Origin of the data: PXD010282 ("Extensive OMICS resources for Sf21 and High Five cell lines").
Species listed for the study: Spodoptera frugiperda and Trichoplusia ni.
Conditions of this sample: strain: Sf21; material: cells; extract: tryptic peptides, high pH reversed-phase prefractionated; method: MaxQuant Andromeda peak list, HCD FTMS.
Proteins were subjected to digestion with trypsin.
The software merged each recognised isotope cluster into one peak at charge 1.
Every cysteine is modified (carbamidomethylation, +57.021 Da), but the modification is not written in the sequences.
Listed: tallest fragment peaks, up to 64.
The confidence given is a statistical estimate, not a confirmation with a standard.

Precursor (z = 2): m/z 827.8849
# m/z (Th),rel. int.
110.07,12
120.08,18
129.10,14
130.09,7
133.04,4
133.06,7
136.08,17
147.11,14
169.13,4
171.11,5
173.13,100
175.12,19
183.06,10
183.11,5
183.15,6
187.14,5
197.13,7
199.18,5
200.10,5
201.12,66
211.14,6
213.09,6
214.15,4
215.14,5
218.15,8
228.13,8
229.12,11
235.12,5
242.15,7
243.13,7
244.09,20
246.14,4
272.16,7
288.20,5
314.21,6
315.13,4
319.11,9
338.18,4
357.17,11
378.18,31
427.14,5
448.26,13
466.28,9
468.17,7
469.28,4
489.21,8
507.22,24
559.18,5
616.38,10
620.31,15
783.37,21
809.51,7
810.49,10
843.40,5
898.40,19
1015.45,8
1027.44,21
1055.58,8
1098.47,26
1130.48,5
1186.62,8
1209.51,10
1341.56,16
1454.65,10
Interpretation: SILDQAEDYLECAK
Estimated probability: 99%
Modifications: only the fixed ones
Formula: C70H111N17O27S
Mass error: -0.2 ppm
Share of listed intensity explained: 66%
Backbone bonds with an ion: 11 of 13
Order taken from the database: S1-I2, D4-Q5
Fragment annotation:
y1-H2O 129.10
y1-NH3 130.09
immonium C(cam) 133.04
immonium Y 136.08
y1 147.11
a2 173.13
b2-H2O 183.11
internal-QA 200.10
b2 201.12
internal-LE-CO 215.14
y2 218.15
internal-LD 229.12
internal-LE 243.13
internal-DQ 244.09
b3 314.21
internal-DQA 315.13
internal-LDQ 357.17
y3 378.18
y4-H2O 489.21
y4 507.22
y5 620.31
y6 783.37
y7 898.40
y8 1027.44
y9 1098.47
y10-NH3 1209.51
y11 1341.56
y12 1454.65